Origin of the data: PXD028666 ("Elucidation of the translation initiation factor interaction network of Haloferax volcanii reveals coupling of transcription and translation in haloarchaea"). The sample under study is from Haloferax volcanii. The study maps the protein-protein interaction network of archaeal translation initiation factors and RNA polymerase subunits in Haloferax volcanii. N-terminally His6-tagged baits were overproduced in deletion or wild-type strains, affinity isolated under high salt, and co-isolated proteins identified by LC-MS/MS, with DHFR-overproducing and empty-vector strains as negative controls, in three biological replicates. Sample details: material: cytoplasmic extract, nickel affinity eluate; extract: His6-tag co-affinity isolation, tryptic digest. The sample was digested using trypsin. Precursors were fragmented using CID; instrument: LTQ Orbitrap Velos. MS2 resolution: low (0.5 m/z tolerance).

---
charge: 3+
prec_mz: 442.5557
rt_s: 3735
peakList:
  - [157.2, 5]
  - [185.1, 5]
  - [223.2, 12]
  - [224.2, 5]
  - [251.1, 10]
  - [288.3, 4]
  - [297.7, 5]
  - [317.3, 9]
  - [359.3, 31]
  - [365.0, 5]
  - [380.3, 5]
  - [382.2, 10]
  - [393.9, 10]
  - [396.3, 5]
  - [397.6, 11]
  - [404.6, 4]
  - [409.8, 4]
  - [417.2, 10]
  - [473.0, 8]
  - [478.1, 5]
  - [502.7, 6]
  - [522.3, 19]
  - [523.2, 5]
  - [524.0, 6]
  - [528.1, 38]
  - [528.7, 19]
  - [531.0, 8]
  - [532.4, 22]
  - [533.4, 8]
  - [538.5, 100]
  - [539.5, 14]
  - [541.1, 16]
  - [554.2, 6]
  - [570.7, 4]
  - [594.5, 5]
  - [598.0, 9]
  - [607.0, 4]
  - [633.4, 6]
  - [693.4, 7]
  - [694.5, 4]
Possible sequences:
  MIHPDVTDELR (confident)
Mods: none | Calculated mass: 1324.6445 Da | Share of listed intensity explained: 25% | Precursor neutral mass: 1324.645 Da
Ions assigned: 532.4: y4; 397.6: b7^2; 417.2: y3; 382.2: b3; 317.3: y5^2; 598.0: y10^2; 473.0: y8^2; 533.4: y4 iso1; 693.4: b6; 633.4: y5; 157.2: y1-H2O; 297.7: b5^2; 694.5: b6 iso1; 288.3: y2